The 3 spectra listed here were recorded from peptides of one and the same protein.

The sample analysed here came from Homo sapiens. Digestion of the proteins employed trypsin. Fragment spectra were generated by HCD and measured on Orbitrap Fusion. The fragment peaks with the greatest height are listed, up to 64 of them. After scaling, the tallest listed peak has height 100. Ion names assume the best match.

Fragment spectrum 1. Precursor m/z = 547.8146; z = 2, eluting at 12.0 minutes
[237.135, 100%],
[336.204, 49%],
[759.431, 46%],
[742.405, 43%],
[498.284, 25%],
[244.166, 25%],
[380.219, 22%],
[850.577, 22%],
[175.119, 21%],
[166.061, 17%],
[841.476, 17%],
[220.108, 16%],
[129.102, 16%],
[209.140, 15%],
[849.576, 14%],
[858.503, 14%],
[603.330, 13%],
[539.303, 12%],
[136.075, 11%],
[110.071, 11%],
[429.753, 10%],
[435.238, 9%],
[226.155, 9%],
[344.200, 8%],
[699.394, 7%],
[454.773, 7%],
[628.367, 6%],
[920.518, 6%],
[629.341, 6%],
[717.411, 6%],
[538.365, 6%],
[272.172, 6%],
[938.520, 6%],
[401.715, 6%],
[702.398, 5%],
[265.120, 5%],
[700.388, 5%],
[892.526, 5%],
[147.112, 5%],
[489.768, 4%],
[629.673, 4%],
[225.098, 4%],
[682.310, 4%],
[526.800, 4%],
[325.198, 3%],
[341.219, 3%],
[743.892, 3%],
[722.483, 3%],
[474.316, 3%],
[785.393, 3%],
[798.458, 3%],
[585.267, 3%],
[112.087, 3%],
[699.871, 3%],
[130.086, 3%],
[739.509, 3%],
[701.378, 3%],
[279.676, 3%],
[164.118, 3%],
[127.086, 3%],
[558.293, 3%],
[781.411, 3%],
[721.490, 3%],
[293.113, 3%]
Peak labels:
175.119: y1 +R
435.238: y3 +PY
759.431: y6 +PAR
380.219: y6++
858.503: y7 +V
429.753: y7++
498.284: y8++ +H
237.135: b2 +VH
336.204: b3 +V
920.518: b8
742.405: y6-NH3
841.476: y7-NH3
489.768: y8-NH3++
209.140: a2
892.526: a8
539.303: prec-NH3++
325.198: int. PAR
110.071: imm. H
112.087: imm. R-NH3
136.075: imm. Y
Candidates:
1. VHVPARPYR - 0.99

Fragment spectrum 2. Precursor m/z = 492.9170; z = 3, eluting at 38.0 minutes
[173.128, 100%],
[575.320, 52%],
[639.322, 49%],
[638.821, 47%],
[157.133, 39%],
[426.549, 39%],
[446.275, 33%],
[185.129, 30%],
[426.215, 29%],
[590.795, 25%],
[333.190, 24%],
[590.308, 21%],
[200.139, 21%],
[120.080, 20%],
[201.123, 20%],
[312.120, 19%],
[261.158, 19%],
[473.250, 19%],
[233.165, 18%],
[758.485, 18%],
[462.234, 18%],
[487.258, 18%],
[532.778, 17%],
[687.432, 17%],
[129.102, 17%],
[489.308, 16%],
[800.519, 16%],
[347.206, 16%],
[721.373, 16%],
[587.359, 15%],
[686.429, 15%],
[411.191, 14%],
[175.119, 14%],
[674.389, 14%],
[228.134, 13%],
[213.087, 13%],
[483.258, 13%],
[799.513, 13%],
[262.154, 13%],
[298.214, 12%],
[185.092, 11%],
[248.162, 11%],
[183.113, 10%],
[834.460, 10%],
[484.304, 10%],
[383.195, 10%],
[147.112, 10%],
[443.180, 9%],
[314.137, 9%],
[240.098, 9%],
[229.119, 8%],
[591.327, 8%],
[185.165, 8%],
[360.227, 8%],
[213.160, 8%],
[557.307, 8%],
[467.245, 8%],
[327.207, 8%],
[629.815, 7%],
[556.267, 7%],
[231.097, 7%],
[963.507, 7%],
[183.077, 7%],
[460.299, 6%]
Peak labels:
175.119: y1 +R
347.206: y3 +TA
462.234: y4 +D
721.373: y6 +MK
834.460: y7 +L
963.507: y8 +E
532.778: y9++ +T
638.821: y11++ +PD
426.215: y11+++
201.123: b2 +SL
473.250: y8-H2O++
629.815: y11-H2O++
183.113: b2-H2O
173.128: a2
314.137: int. PDT
443.180: int. PDTE
556.267: int. PDTEL
426.549: y11+++ 13C
639.322: y11++ 13C
Candidates:
1. SLPDTELMKDTAR - 0.99

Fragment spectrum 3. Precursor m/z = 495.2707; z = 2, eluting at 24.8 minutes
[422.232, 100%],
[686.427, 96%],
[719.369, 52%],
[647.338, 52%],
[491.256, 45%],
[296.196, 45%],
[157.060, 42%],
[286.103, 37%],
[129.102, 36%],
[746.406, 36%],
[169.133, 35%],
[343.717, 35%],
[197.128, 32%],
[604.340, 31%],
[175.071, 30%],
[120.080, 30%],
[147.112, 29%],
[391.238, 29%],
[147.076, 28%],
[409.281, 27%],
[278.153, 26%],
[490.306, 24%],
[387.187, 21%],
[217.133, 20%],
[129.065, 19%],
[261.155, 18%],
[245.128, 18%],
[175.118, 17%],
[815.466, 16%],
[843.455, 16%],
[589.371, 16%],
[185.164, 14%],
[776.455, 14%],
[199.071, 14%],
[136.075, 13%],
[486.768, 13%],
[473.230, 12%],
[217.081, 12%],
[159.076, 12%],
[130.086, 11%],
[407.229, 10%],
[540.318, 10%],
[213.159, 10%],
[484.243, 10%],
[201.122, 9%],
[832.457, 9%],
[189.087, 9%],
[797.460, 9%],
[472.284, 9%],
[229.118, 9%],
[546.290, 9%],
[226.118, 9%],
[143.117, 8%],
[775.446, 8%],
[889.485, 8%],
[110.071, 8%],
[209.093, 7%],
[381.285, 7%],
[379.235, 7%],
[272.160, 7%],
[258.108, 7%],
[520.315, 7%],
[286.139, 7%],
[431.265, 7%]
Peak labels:
147.112: y1 +K
278.153: y2 +M
391.238: y3 +I
490.306: y4 +V
589.371: y5 +V
686.427: y6 +P
343.717: y6++
815.466: y7 +E
175.071: b2 +SS
129.102: y1-H2O
130.086: y1-NH3
797.460: y7-H2O
157.060: b2-H2O
286.103: b3-H2O
147.076: a2
296.196: int. PVV
409.281: int. PVVI
540.318: int. PVVIM
Candidates:
1. SSEPVVIMK - 0.99
Looks chimeric with: TGIDLGTTGR, 2+, precursor 495.76. Ions: b2 159.076, y1 175.118, b3 272.160, b4 387.187, y5 491.256, y6 604.340, y7 719.369, y8 832.457

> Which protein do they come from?
Proliferation marker protein Ki-67 (MKI67, P46013).